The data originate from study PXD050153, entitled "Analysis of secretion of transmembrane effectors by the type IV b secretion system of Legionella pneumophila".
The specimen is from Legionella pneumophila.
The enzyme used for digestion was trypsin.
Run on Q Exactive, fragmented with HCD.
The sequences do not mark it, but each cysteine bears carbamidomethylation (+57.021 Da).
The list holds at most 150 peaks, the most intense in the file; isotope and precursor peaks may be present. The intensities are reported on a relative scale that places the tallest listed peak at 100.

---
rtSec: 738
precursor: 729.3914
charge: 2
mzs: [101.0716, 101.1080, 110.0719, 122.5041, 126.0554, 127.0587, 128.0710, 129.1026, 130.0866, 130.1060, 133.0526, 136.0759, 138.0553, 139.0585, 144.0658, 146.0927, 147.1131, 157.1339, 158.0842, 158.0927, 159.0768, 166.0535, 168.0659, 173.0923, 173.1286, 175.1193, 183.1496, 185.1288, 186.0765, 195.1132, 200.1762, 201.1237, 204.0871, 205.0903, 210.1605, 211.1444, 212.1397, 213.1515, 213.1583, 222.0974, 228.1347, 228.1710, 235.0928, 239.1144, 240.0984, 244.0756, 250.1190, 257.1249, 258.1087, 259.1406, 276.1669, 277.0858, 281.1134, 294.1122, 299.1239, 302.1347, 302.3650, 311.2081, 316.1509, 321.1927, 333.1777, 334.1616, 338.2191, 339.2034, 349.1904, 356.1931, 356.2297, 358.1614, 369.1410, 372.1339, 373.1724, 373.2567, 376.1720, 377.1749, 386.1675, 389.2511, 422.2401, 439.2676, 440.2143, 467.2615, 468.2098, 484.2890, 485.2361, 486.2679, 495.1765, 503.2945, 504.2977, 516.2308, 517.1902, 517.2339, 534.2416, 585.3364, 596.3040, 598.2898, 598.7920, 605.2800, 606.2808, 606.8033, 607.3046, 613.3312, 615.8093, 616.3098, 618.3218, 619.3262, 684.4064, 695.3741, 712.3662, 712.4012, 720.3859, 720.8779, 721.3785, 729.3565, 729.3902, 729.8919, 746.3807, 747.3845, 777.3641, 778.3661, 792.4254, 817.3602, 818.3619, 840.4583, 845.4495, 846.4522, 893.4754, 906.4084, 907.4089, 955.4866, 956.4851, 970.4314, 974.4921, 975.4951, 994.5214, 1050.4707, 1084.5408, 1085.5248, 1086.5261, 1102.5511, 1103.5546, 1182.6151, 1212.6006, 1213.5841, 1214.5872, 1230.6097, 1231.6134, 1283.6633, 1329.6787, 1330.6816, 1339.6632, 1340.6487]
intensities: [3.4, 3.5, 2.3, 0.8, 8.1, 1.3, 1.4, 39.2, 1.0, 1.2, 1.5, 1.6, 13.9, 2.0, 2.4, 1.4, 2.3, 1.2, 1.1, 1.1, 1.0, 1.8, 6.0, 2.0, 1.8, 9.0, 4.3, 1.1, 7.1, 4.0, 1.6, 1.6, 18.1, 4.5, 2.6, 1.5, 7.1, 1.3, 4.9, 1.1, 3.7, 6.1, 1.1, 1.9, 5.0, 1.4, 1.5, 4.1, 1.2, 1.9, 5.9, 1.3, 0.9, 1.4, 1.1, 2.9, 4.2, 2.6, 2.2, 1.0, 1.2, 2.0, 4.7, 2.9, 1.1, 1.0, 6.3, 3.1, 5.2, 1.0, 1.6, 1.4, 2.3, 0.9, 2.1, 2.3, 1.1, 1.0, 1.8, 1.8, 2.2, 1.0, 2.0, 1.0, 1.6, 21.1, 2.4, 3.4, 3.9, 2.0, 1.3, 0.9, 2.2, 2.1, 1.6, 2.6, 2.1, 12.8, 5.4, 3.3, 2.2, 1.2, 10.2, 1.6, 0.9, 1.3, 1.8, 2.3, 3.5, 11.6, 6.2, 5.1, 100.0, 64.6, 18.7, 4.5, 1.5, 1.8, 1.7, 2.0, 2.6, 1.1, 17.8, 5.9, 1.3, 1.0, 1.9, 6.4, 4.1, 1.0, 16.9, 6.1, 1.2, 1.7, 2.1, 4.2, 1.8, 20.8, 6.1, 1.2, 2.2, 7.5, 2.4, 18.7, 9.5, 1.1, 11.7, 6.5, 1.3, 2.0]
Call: KVQQEVQDNITR, high
Modifications: none | Molecular formula: C60H104N20O22 | Calculated monoisotopic mass: 1456.7634 Da | Mass error: +3.3 ppm | Order taken from the database: none
Fragment annotation:
| m/z | ion |
|---|---|
| 101.0716 | Q immonium |
| 101.1080 | a1 |
| 158.0927 | y1-NH3 |
| 175.1193 | y1 |
| 200.1762 | a2 |
| 210.1605 | b2-H2O |
| 211.1444 | b2-NH3 |
| 228.1347 | internal-VQ |
| 228.1710 | b2 |
| 240.0984 | internal-QE-H2O |
| 257.1249 | internal-QQ |
| 258.1087 | internal-QE |
| 259.1406 | y2-NH3 |
| 276.1669 | y2 |
| 338.2191 | b3-H2O |
| 339.2034 | b3-NH3 |
| 356.1931 | internal-VQQ |
| 356.2297 | b3 |
| 386.1675 | internal-QQE |
| 389.2511 | y3 |
| 467.2615 | b4-NH3 |
| 484.2890 | b4 |
| 485.2361 | internal-VQQE |
| 486.2679 | y4-NH3 |
| 503.2945 | y4 |
| 504.2977 | y4 isotope |
| 585.3364 | a5 |
| 596.3040 | b5-NH3 |
| 606.8033 | y10-H2O(2+) |
| 607.3046 | y10-H2O(2+) isotope |
| 613.3312 | b5 |
| 615.8093 | y10(2+) |
| 616.3098 | y10(2+) isotope |
| 618.3218 | y5 |
| 619.3262 | y5 isotope |
| 684.4064 | a6 |
| 695.3741 | b6-NH3 |
| 712.4012 | b6 |
| 720.3859 | prec-H2O(2+) |
| 720.8779 | prec-NH3(2+) |
| 721.3785 | prec-NH3(2+) isotope |
| 729.3902 | prec(2+) |
| 729.8919 | prec(2+) isotope |
| 746.3807 | y6 |
| 747.3845 | y6 isotope |
| 840.4583 | b7 |
| 845.4495 | y7 |
| 846.4522 | y7 isotope |
| 955.4866 | b8 |
| 956.4851 | b8 isotope |
| 974.4921 | y8 |
| 975.4951 | y8 isotope |
| 1084.5408 | y9-H2O |
| 1085.5248 | y9-NH3 |
| 1086.5261 | y9-NH3 isotope |
| 1102.5511 | y9 |
| 1103.5546 | y9 isotope |
| 1182.6151 | b10 |
| 1212.6006 | y10-H2O |
| 1213.5841 | y10-NH3 |
| 1214.5872 | y10-NH3 isotope |
| 1230.6097 | y10 |
| 1231.6134 | y10 isotope |
| 1283.6633 | b11 |
| 1329.6787 | y11 |
| 1330.6816 | y11 isotope |